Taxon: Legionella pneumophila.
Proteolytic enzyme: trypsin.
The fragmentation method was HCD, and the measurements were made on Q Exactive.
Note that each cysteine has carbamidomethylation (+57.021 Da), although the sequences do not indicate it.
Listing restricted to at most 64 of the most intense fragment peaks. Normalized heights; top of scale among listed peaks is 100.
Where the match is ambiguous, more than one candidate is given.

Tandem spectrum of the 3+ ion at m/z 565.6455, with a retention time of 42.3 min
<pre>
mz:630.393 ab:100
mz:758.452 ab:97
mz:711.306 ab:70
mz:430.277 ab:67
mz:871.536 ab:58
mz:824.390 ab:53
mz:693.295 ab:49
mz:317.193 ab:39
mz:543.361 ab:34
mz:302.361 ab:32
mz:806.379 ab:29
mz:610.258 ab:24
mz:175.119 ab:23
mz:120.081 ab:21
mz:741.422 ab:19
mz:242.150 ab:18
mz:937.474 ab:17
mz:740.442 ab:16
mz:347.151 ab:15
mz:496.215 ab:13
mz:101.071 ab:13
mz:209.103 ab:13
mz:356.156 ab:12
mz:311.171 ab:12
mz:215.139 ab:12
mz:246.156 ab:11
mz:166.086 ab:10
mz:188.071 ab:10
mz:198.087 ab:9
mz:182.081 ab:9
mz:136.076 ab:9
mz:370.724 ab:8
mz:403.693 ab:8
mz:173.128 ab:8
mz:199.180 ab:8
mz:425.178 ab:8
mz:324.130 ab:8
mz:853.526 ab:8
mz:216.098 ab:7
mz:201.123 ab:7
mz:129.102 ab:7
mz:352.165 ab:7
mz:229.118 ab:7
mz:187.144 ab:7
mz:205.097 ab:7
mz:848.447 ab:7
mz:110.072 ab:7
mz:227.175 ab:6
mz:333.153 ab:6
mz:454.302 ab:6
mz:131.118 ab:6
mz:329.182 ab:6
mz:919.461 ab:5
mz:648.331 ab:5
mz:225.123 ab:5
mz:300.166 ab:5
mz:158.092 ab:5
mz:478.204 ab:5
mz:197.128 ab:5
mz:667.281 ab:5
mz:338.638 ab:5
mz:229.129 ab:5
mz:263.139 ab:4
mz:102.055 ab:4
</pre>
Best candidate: AHDTANTLLQSLIAAR
Estimated probability: 0.99
Modified residues: none
Molecular formula: C72H123N23O24
Intensity explained: 85%
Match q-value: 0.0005
Residues whose order the peaks leave open: A1-H2
Peak labels: 101.071 immonium Q; 110.072 immonium H; 158.092 y1-NH3; 173.128 internal SL-CO; 175.119 y1; 187.144 internal TL-CO; 197.128 internal TL-H2O; 198.087 internal NT-H2O; 199.180 internal LL-CO; 201.123 internal SL; 209.103 b2; 215.139 internal TL; 216.098 internal NT; 227.175 internal LL; 229.129 y2-NH3; 242.150 internal LQ; 246.156 y2; 300.166 y3-NH3; 311.171 internal NTL-H2O; 317.193 y3; 324.130 b3; 329.182 internal NTL; 347.151 b7-H2O(2+); 356.156 b7(2+); 370.724 y7-H2O(2+); 403.693 b8-H2O(2+); 425.178 b4; 430.277 y4; 478.204 b5-H2O; 496.215 b5; 543.361 y5; 610.258 b6; 630.393 y6; 693.295 b7-H2O; 711.306 b7; 740.442 y7-H2O; 741.422 y7-NH3; 758.452 y7; 806.379 b8-H2O; 824.390 b8; 853.526 y8-H2O; 871.536 y8; 919.461 b9-H2O; 937.474 b9